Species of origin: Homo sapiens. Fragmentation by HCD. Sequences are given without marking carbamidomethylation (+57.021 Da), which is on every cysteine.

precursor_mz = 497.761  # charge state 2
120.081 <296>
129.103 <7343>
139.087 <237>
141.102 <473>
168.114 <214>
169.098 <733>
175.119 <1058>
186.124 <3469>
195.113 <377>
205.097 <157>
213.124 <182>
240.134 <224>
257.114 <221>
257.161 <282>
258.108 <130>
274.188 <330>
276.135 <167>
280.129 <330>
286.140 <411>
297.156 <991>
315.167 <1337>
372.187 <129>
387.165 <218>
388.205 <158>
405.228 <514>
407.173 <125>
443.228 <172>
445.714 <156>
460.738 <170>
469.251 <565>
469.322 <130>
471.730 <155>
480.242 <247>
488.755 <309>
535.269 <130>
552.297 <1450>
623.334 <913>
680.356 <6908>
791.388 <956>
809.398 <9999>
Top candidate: GKEGAFMVR
P(correct): 99%
Close rivals: -
Monoisotopic mass: 993.5066 Da; Bonds covered: 8 of 8; Stretches of unproven order: none
Peak assignments:
120.081 <296> (F immonium)
129.103 <7343> (?)
139.087 <237> (?)
141.102 <473> (?)
168.114 <214> (b2-H2O)
169.098 <733> (b2-NH3)
175.119 <1058> (y1)
186.124 <3469> (b2)
195.113 <377> (?)
205.097 <157> (?)
213.124 <182> (?)
240.134 <224> (?)
257.114 <221> (?)
257.161 <282> (y2-NH3)
258.108 <130> (internal EGA)
274.188 <330> (y2)
276.135 <167> (internal GAF)
280.129 <330> (?)
286.140 <411> (?)
297.156 <991> (b3-H2O)
315.167 <1337> (b3)
372.187 <129> (b4)
387.165 <218> (?)
388.205 <158> (y3-NH3)
405.228 <514> (y3)
407.173 <125> (internal GAFM)
443.228 <172> (b5)
445.714 <156> (?)
460.738 <170> (y8-NH3++)
469.251 <565> (y8++)
469.322 <130> (?)
471.730 <155> (?)
480.242 <247> (?)
488.755 <309> (p-H2O++)
535.269 <130> (y4-NH3)
552.297 <1450> (y4)
623.334 <913> (y5)
680.356 <6908> (y6)
791.388 <956> (y7-H2O)
809.398 <9999> (y7)